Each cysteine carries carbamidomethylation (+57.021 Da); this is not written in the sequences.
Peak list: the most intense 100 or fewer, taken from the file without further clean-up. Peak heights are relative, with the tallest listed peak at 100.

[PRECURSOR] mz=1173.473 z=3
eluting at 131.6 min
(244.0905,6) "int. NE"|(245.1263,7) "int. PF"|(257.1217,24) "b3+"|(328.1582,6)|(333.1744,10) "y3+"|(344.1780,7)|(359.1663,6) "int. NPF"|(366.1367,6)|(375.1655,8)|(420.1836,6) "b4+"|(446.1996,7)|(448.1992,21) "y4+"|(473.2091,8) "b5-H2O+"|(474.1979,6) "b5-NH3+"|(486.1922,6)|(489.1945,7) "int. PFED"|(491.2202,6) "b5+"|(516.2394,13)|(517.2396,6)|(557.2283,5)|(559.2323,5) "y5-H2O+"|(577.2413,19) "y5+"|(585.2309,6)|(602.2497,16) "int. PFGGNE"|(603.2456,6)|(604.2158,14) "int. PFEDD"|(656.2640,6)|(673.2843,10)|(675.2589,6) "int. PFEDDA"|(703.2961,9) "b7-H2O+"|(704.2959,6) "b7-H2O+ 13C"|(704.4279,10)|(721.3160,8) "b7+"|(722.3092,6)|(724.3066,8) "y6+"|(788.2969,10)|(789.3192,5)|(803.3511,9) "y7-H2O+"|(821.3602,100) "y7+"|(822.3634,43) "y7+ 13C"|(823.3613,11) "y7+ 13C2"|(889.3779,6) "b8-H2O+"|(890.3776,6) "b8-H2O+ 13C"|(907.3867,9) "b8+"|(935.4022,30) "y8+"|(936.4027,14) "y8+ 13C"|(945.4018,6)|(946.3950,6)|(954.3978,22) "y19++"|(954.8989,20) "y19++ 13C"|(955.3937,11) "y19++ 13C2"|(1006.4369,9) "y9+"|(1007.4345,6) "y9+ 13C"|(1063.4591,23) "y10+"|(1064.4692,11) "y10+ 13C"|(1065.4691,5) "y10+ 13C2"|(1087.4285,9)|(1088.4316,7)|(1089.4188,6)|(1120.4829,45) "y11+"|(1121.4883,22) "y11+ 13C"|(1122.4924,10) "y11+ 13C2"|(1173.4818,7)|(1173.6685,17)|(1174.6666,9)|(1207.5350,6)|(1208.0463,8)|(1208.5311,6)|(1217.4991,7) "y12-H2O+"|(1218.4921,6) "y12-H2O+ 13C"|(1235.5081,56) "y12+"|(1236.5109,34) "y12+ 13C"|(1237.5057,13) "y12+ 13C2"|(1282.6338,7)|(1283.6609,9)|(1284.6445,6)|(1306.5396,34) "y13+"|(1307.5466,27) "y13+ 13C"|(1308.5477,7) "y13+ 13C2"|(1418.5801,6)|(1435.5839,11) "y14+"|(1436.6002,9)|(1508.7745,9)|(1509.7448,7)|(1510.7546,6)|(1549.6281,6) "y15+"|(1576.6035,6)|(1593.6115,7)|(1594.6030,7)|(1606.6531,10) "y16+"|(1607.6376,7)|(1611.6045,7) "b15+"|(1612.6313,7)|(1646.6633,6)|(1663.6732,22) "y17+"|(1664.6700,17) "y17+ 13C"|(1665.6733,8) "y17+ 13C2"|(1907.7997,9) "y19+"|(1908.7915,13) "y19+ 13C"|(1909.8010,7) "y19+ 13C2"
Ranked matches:
1) GQAYATEWSDDESGNPFGGNEAN[Deamidated]GGANPFEDDAK 0.99
Modified residues: deamidation on N23
Formula: C148H204N40O61
Theoretical neutral mass: 3517.4091 Da
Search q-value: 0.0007
Source protein: Protein kinase C and casein kinase substrate in neurons protein 1 (Pacsin1, Q9Z0W5)
Residues: 350-383
Species: Rattus norvegicus

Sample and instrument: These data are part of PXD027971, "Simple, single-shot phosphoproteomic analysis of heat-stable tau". The study covers Macaca mulatta and Rattus norvegicus. Proteins were digested with trypsin. The mass spectrometer was Q Exactive.